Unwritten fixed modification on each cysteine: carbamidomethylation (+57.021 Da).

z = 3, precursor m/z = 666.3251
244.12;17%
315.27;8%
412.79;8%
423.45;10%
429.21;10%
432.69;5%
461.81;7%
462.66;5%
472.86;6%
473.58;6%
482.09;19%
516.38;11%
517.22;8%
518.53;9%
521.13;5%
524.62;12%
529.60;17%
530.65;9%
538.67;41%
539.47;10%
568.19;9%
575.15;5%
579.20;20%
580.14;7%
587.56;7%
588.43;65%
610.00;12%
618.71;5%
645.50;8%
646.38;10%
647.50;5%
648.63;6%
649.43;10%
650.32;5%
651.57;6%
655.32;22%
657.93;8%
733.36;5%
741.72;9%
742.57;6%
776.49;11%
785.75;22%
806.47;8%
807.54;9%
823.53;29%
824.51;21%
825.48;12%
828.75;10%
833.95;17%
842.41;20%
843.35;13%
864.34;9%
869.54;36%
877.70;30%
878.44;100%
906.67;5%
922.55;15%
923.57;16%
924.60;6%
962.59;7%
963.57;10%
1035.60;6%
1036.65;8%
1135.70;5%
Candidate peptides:
1) GSRDNM[Oxidation]SVVLVCFSNAPK	confident
Elemental formula: C83H137N25O28S2
Monoisotopic mass: 1995.9506 Da
Cleavages seen: 8 of 17
Stretches of unproven order: G1-V8, C12-F13, P17-K18
Ions assigned: y2+ (244.12); y3+ (315.27); y4+ (429.21); y8++ (461.81); b9-H2O++ (472.86); b9++ (482.09); y5+ (516.38); y9++ (518.53); b10++ (538.67); y10++ (568.19); y6-H2O+ (645.50); y6-NH3+ (646.38); y6-NH3+ isotope (647.50); b13++ (741.72); y7-NH3+ (806.47); y7+ (823.53); b16++ (877.70); y8+ (922.55); b9+ (962.59); y9+ (1035.60)

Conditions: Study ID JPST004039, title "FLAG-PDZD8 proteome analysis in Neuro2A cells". Taxonomy: Mus musculus. Conditions of this sample: strain: Neuro2A; material: cells; extract: anti-FLAG immunoprecipitate. enzyme=trypsin. MS instrument: LTQ Orbitrap. Fragments were measured at unit resolution, so match them within 0.5 m/z.